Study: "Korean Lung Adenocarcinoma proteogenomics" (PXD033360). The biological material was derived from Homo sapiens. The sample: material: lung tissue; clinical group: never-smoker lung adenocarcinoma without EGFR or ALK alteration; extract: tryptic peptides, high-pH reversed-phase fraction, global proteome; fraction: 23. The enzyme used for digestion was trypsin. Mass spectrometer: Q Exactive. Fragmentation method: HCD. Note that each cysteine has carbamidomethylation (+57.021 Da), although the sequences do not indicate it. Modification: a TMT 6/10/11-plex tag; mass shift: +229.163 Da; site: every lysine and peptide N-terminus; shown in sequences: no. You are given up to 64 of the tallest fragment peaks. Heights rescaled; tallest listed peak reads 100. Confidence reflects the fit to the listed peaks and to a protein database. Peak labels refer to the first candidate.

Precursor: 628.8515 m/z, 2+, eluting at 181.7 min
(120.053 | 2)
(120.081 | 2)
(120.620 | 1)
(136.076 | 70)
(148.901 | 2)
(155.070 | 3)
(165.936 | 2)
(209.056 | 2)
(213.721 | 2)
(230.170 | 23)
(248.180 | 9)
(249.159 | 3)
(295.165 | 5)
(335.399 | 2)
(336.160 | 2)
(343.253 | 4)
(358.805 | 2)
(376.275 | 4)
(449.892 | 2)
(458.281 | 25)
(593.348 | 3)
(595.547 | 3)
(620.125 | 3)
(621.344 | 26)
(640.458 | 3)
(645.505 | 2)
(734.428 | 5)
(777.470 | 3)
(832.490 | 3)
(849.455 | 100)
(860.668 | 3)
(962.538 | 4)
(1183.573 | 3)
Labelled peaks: 136.076 is imm Y; 230.170 is intact tag; 295.165 is y2; 343.253 is b1; 458.281 is b2; 593.348 is a3; 621.344 is b3; 734.428 is b4; 849.455 is b5; 962.538 is b6
Matches: {"LDYLDLYL": 0.99}
Mods: only the fixed ones
Precursor error: -1.5 ppm
Bonds covered: 6 of 7
Protein: Aldo-keto reductase family 1 member B1 (AKR1B1, P15121)
Organism: Homo sapiens
Termini: one end was not made by the enzyme